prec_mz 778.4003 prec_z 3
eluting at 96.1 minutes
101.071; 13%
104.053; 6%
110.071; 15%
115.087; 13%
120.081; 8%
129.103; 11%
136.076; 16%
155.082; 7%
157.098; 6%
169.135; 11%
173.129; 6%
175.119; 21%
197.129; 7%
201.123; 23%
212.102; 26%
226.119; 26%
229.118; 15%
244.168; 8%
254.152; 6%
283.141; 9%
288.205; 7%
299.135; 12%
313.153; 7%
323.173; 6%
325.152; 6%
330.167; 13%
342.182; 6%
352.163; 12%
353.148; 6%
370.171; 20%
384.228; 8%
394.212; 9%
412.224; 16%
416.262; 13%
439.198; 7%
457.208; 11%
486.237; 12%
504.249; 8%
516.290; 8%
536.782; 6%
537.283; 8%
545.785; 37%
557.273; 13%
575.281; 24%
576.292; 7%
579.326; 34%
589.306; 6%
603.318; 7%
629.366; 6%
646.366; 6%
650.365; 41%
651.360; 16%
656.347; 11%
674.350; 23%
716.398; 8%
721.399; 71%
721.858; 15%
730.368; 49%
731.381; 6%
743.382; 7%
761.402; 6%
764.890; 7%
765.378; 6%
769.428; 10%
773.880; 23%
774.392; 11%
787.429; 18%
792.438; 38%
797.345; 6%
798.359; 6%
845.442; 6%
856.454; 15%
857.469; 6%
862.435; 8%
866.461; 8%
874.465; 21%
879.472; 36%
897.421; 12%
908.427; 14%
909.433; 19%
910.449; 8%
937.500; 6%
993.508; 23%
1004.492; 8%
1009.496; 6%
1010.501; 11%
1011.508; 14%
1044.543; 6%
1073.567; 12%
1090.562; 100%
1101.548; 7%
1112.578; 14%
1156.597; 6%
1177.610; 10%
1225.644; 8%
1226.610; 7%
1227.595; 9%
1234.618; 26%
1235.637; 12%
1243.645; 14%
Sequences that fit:
1. ASGPVYVLSPQGSPNSAAAYQLR | very high
Modified residues: none
Error: -0.9 ppm
Explained intensity: 68%
Bonds covered: 18 of 22
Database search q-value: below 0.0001
Precursor neutral mass: 2332.179 Da
Residues the ladder does not order: A1-P4, P10-Q11
Fragment ions:
  1090.562 y10
  721.399 y6
  730.368 y14^2
  650.365 y5
  792.438 y7
  545.785 y10^2
  879.472 y8
  579.326 y4
  212.102 internal PN
  1234.618 y12
  226.119 internal PQ
  575.281 b6
  201.123 internal LS
  993.508 y9
  674.350 b7
  773.880 y15^2
  175.119 y1
  874.465 b9
  370.171 internal SPQG
  787.429 b8
  136.076 immonium Y
  412.224 b5
  856.454 b9-H2O
  721.858 y14-NH3^2
  1243.645 b13
  416.262 y3
  557.273 b6-H2O
  101.071 immonium Q
  299.135 internal SPN
  656.347 b7-H2O
  169.135 internal PV-CO
  1177.610 y11
  769.428 b8-H2O
  283.141 internal PQG
  394.212 b5-H2O
  537.283 y10-H2O^2 13C
  862.435 y8-NH3
  313.153 b4
  197.129 internal PV
  155.082 internal GP
  288.205 y2
  764.890 y15-H2O^2
  1226.610 b13-NH3
  254.152 internal GPV
  173.129 internal LS-CO
  1156.597 b12
  765.378 y15-NH3^2
  536.782 y10-H2O^2
  589.306 y11^2

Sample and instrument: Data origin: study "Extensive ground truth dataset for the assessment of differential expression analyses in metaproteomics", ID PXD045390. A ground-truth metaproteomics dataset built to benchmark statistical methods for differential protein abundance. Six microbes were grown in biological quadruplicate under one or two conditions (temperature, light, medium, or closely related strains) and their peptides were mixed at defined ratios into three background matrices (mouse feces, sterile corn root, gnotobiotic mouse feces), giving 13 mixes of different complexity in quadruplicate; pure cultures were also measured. Digestion was done with trypsin. These are HCD spectra acquired on Orbitrap Exploris 480.